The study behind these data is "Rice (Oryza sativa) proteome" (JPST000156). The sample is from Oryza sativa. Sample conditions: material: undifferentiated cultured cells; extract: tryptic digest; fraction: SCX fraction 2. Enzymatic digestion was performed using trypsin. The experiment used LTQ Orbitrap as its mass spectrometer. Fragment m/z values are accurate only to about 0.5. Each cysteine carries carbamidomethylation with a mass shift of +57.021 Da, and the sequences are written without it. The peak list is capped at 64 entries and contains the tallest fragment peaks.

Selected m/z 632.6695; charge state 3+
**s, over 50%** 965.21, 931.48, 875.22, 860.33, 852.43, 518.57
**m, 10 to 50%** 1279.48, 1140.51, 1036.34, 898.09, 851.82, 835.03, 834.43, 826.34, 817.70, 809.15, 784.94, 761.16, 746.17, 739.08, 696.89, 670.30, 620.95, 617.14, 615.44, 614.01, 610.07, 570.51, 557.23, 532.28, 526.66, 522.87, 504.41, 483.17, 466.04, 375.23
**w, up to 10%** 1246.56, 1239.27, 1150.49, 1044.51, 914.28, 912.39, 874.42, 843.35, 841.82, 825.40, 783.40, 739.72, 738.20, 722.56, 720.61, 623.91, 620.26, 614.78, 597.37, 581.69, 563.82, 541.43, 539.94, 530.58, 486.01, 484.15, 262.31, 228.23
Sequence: INPADVEIIANELELDK
Certainty: 0.99
Also possible: none
Formula: C83H138N20O30 | Calculated monoisotopic mass: 1894.9888 Da | Error: -1.1 ppm | Matched intensity: 67% | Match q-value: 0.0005 | Protein: Huntingtin interacting protein K, putative, expressed (LOC_Os03g61680, Q7Y139) | Residues: 88-104 | Organism: Oryza sativa
Peak identities: 375.23: y3, 504.41: y4, 617.14: y5, 746.17: y6, 860.33: y7, 931.48: y8, 466.04: y8^2, 1044.51: y9, 522.87: y9^2, 835.03: y15^2, 228.23: b2, 610.07: b6, 739.08: b7, 852.43: b8, 965.21: b9, 483.17: b9^2, 1036.34: b10, 518.57: b10^2, 1150.49: b11, 1279.48: b12, 696.89: b13^2, 761.16: b14^2, 817.70: b15^2, 875.22: b16^2, 486.01: y4-H2O, 843.35: y7-NH3, 914.28: y8-NH3, 1140.51: y10-NH3